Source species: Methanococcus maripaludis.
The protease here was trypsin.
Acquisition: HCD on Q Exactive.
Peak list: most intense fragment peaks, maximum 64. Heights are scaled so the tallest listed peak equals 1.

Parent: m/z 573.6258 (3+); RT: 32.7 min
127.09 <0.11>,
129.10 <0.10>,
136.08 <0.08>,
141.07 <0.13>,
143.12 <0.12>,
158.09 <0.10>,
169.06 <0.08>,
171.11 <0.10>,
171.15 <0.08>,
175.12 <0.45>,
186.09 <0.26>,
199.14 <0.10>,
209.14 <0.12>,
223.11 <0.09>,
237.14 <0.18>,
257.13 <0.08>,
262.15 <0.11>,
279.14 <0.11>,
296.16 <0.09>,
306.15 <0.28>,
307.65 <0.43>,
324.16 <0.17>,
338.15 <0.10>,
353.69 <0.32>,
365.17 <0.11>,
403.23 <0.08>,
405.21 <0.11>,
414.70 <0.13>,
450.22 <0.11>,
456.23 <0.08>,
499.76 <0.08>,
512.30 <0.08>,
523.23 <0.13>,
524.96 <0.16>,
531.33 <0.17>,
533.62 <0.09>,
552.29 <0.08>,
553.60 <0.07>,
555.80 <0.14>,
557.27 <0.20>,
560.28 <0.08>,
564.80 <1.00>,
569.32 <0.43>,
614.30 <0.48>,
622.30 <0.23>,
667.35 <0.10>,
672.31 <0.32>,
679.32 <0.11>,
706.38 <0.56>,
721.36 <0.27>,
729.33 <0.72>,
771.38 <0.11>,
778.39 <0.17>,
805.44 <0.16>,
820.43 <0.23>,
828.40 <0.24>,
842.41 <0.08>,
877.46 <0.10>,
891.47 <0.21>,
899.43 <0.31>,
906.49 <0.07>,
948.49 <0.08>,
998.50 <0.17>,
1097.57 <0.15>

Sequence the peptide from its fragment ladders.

Precursor record: m/z 573.6258 | charge 3+ | neutral mass 1717.856 Da.

y ladder as read from the C-terminus, with water plus a proton (19.018) as the base:
y1 175.12: +156.10 = R
y2 262.15: +87.03 = S
y3 456.23: +194.08 = H(+57.02)
y4 557.27: +101.04 = T
y5 614.30: +57.03 = G
y6 729.33: +115.03 = D
y7 828.40: +99.07 = V
y8 899.43: +71.03 = A
y9 998.50: +99.07 = V
y10 1097.57: +99.07 = V
From the end of the y ladder to the whole peptide (MH+): 621.29 = a gap that this step does not resolve

b series, N-terminal residue first, counted from a proton (1.007):
b2 186.09: +185.08 = a gap that may be A + N, or G + Q (this step gives no order)
b3 257.13: +71.04 = A
b5 523.23: +266.10 = a gap that may be E + H (this step gives no order)
b6 622.30: +99.07 = V
b7 721.36: +99.06 = V
b8 820.43: +99.07 = V
b9 891.47: +71.04 = A

These steps get as far as [185.08]A[266.10]VVVAVDGTH(+57.02)SR, leaving the gaps open.

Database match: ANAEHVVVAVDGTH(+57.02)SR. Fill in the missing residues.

The gap of 185.08 is AN, calculated 185.080.
The gap of 266.10 is EH, calculated 266.102.
Peptide mass: 1717.850 Da (calculated).

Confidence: 90%
Peak identities:
- y6, 729.33
- y5, 614.30
- y1, 175.12
- y5++, 307.65
- y8, 899.43
- b7, 721.36
- b2, 186.09
- y7, 828.40
- b6, 622.30
- b8, 820.43
- b9, 891.47
- y4, 557.27
- int. HV, 237.14
- y9, 998.50
- y10, 1097.57
- b5, 523.23
- y7++, 414.70
- int. HV-CO, 209.14
- int. VA-CO, 143.12
- y4++, 279.14
- y2, 262.15
- y6++, 365.17
- y8++, 450.22
- int. VA, 171.11
- y12++, 667.35
- a2, 158.09
- int. AEH, 338.15
- int. VV, 199.14
- b3, 257.13
- y3, 456.23
- b2-NH3, 169.06
- y9++, 499.76
- int. VV-CO, 171.15